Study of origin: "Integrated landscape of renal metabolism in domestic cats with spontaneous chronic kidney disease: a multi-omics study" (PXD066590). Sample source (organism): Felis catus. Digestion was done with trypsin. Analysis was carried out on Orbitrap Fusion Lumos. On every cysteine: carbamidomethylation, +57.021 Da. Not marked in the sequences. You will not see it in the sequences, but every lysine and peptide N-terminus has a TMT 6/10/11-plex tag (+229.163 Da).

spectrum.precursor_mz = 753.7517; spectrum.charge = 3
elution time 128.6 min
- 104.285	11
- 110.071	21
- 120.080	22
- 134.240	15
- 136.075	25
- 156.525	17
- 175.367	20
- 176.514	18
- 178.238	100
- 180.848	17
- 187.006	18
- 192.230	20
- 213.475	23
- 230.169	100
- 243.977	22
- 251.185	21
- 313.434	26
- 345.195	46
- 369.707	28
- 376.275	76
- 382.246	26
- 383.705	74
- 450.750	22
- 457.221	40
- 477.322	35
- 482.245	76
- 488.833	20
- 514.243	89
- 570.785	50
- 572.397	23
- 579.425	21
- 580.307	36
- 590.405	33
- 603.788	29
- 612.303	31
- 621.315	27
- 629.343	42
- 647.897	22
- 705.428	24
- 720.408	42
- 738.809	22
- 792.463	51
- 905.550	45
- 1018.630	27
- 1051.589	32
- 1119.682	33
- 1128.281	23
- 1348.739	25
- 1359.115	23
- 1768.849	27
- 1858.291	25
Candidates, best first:
* N(deam)GGLGHM(ox)NITLLSDLTK 0.99
Modifications: deamidation on N1 and oxidation on M7
Chemical formula: C92[13C]8H169N23[15N]2O31S
Theoretical neutral mass: 2258.2346 Da
Precursor error: -0.6 ppm
Matched intensity: 50%
Bond coverage: 13 of 16
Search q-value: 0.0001
Taxon: Felis catus
Labelled peaks: 230.169 is intact tag | 514.243 is b8++ | 376.275 is y1 | 383.705 is b6++ | 792.463 is y5 | 570.785 is b9++ | 345.195 is b1 | 905.550 is y6 | 629.343 is b5 | 457.221 is b7++ | 477.322 is y2 | 590.405 is y3 | 1119.682 is y8 | 612.303 is b10-H2O++ | 1018.630 is y7 | 621.315 is b10++ | 705.428 is y4 | 572.397 is y3-H2O | 110.071 is Imm-H